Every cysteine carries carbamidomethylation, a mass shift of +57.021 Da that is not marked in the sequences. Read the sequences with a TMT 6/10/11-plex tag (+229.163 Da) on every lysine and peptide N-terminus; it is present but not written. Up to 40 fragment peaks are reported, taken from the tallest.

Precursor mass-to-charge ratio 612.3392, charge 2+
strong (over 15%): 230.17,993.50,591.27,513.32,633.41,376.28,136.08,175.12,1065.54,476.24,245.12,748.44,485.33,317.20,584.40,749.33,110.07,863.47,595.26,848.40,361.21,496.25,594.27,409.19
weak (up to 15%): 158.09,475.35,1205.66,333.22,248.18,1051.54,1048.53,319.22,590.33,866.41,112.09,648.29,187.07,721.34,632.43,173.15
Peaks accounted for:
m/z 376.28: y1 +K
m/z 475.35: y2 +V
m/z 633.41: y4 +GT
m/z 748.44: y5 +D
m/z 863.47: y6 +D
m/z 361.21: b1 +M
m/z 476.24: b2 +D
m/z 591.27: b3 +D
m/z 648.29: b4 +G
m/z 749.33: b5 +T
m/z 848.40: b6 +V
m/z 333.22: a1
m/z 721.34: a5
m/z 230.17: whole tag
Proposed sequence: MDDGTVK (99%)
Molecular formula: C46[13C]8H92N10[15N]2O17S
Explained intensity: 44%
Backbone bonds with an ion: 6 of 6
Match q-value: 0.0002
Observed mass: 1222.664 Da
Stretches of unproven order: none

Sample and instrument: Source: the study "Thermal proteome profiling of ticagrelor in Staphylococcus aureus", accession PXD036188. Derived from Staphylococcus aureus. The sample: tmt mix: ticagrelor doses and temperatures (2D thermal proteome profiling). The peptides come from proteins digested with trypsin. The data come from Q Exactive.